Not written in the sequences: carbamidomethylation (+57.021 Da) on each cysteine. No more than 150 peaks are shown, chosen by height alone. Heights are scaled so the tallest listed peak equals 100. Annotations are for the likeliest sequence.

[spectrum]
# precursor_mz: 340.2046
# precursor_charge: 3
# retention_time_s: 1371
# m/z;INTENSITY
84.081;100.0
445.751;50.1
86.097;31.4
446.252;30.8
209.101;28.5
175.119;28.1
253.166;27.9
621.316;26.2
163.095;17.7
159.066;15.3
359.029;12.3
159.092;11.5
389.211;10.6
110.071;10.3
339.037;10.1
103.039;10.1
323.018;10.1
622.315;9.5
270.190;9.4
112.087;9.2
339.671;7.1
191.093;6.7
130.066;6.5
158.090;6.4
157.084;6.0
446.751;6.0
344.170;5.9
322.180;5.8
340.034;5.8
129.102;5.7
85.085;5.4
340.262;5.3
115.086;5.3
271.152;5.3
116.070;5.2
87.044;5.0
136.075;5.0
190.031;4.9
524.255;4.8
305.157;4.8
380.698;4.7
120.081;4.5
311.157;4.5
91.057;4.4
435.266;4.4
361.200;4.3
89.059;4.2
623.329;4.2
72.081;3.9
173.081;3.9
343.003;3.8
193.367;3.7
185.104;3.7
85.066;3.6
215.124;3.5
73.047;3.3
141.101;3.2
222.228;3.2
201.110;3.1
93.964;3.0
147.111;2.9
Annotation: y1 +R 175.119, y2 +W 361.200, y3 +Y 524.255, y4 +P 621.316, y4^2+ 311.157, y5^2+ +R 389.211, y6^2+ +I 445.751, y1-17 158.090, y2-17 344.170, y5-17^2+ 380.698, immonium K-17 84.081, immonium L/I 86.097, immonium R-17 112.087, immonium Y 136.075, immonium W 159.092, immonium K-17 isotope 85.085, y6^2+ isotope 446.252, y6^2+ 2nd isotope 446.751, y4 isotope 622.315
Putative peptide: KIRPYWR
Confidence in the match: very high
Chemical formula: C49H75N15O9
Precursor error: +4.7 ppm
Matched intensity: 54%
Backbone bonds with an ion: 6 of 6
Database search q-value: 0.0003
Source protein: ADP-ribosylation factor-like protein 3 (Arl3, Q9WUL7)
Protein positions: 73-79
Stretches of unproven order: none

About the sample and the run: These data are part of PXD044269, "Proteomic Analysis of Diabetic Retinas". Organism of origin: Mus musculus. Experimental condition: strain: C57BL/6J; material: retina; extract: global proteome (no glycan enrichment). The proteins underwent trypsin digestion. Measured on LTQ Orbitrap Velos (HCD).